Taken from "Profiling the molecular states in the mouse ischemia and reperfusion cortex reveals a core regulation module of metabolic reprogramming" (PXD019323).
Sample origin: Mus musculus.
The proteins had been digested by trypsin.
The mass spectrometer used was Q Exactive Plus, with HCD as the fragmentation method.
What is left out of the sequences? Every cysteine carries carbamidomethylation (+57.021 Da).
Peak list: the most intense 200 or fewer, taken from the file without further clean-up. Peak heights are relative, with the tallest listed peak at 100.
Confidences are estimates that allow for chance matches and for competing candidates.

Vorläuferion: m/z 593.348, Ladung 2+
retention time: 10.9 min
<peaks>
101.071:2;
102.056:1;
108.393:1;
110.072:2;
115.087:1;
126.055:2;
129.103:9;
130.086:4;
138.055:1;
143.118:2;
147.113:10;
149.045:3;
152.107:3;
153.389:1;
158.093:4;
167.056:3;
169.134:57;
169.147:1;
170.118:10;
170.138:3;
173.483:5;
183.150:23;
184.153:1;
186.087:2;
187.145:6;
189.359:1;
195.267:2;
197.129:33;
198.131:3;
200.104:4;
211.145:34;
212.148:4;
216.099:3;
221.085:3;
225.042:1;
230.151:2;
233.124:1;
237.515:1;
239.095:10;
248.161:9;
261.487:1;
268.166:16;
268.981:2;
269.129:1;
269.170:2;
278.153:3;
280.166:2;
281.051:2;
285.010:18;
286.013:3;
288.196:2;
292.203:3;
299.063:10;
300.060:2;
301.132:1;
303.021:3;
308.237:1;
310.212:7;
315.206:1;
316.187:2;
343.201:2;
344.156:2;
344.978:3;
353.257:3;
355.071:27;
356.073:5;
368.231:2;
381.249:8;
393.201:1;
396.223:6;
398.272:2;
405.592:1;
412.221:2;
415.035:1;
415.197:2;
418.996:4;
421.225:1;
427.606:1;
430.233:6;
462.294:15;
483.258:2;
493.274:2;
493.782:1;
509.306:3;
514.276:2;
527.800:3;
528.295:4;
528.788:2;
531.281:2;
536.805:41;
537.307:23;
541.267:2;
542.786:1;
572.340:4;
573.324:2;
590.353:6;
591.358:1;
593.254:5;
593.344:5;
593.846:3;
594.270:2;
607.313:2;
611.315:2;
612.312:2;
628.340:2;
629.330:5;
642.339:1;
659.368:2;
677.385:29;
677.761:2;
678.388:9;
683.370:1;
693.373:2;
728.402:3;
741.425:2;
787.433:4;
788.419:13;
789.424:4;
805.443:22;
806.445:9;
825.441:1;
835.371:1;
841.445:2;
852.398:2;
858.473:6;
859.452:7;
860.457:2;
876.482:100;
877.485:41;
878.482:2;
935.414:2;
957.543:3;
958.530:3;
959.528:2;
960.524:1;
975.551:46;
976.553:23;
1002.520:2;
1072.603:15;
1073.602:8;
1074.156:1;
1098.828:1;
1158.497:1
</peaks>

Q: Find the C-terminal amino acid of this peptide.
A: Lysine (K).

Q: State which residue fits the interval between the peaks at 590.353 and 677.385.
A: Taking the difference yields 87.032, in agreement with serine (S), residue mass 87.032.

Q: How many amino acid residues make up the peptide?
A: Number of residues: 10.

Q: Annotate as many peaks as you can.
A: 147.113 = y1, 248.161 = y2, 462.294 = y3, 590.353 = y4, 677.385 = y5, 805.443 = y6, 876.482 = y7, 975.551 = y8, 1072.603 = y9, 536.805 = y9++, 211.145 = b2, 310.212 = b3, 381.249 = b4, 509.306 = b5, 129.103 = y1-H2O, 130.086 = y1-NH3, 230.151 = y2-H2O, 572.340 = y4-H2O, 573.324 = y4-NH3, 659.368 = y5-H2O, 787.433 = y6-H2O, 788.419 = y6-NH3, 858.473 = y7-H2O, 859.452 = y7-NH3, 430.233 = y7-NH3++, 957.543 = y8-H2O, 958.530 = y8-NH3, 527.800 = y9-H2O++, 528.295 = y9-NH3++, 292.203 = b3-H2O, 183.150 = a2, 353.257 = a4, 593.344 = parent++, 169.134 = internal PV-CO, 197.129 = internal PV, 200.104 = internal AQ, 216.099 = internal QS, 268.166 = internal PVA, 315.206 = internal QK(hib)-CO, 316.187 = internal K(hib)T, 343.201 = internal QK(hib), 344.156 = internal QSQ, 396.223 = internal PVAQ, 415.197 = internal AQSQ, 483.258 = internal PVAQS, 531.281 = internal SQK(hib)T, 611.315 = internal PVAQSQ, 101.071 = Q immonium, 170.138 = internal PV-CO 13C, 184.153 = a2 13C, 198.131 = internal PV 13C, 212.148 = b2 13C, 269.170 = internal PVA 13C, 537.307 = y9++ 13C, 591.358 = y4 13C, 593.846 = parent++ 13C, 678.388 = y5 13C, 789.424 = y6-NH3 13C, 806.445 = y6 13C, 860.457 = y7-NH3 13C, 877.485 = y7 13C, 878.482 = y7 13C2, 959.528 = y8-NH3 13C, 960.524 = y8-NH3 13C2, 976.553 = y8 13C, 1073.602 = y9 13C

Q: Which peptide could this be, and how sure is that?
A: LPVAQSQK(hib)TK, probability 90%